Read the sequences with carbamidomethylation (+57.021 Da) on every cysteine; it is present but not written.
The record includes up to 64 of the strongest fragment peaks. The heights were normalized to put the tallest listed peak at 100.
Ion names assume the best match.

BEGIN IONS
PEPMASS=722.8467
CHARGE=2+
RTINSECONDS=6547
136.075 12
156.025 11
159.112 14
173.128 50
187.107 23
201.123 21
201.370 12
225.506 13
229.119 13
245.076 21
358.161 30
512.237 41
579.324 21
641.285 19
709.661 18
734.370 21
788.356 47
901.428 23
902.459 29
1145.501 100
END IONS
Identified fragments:
  1145.501 y9
  173.128 internal SI-CO
  788.356 y6
  512.237 y4
  358.161 internal IDE
  901.428 y7
  187.107 b2
  201.123 internal SI
  245.076 internal DE
  641.285 y5
  159.112 a2
  229.119 internal ID
  136.075 imm(Y)
Peptide call: VSIDELFESYDK
Estimated confidence: high, 99%
Not ruled out: none in contention
Bonds covered: 6 of 11 | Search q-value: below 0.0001 | Protein match: Probable branched-chain-amino-acid aminotransferase (ilvE, P63512) | Position in protein: 280-291 | Species: Staphylococcus aureus | Observed mass: 1443.679 Da

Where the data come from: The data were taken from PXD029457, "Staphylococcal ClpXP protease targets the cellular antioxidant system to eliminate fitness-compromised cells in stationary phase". Source species: Staphylococcus aureus. Digestion: trypsin. For these measurements the instrument was Orbitrap Fusion Lumos.